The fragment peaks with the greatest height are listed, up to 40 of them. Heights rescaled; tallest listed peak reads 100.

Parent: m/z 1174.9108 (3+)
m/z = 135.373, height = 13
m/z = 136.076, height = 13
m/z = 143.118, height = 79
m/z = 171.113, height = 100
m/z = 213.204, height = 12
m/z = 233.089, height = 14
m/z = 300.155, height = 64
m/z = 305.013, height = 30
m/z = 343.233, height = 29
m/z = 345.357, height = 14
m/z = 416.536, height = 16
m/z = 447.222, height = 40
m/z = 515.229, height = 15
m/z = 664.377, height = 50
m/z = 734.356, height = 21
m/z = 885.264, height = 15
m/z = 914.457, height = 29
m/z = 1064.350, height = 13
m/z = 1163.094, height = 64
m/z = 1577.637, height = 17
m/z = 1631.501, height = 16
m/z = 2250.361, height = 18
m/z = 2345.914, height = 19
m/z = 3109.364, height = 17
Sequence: GLEFMGVYWDPALNNVRGEEAFISYPHSPVK
Certainty: 90%
Mods: none; Calculated monoisotopic mass: 3521.7078 Da; Bonds covered: 8 of 30; Order taken from the database: G1-L2, M5-V7, Y8-D10, P11-I23, S24-Y25, P26-S28, P29-K31
Fragment ions: 136.076 = imm Y, 143.118 = a2, 171.113 = b2, 300.155 = b3, 343.233 = y3, 447.222 = b4, 664.377 = y6, 734.356 = b7, 914.457 = y8, 1163.094 = y21++

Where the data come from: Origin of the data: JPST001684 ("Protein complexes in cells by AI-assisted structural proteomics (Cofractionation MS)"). The sample comes from Bacillus subtilis subsp. subtilis str. 168. Digestion enzyme: trypsin. Acquisition instrument: Q Exactive.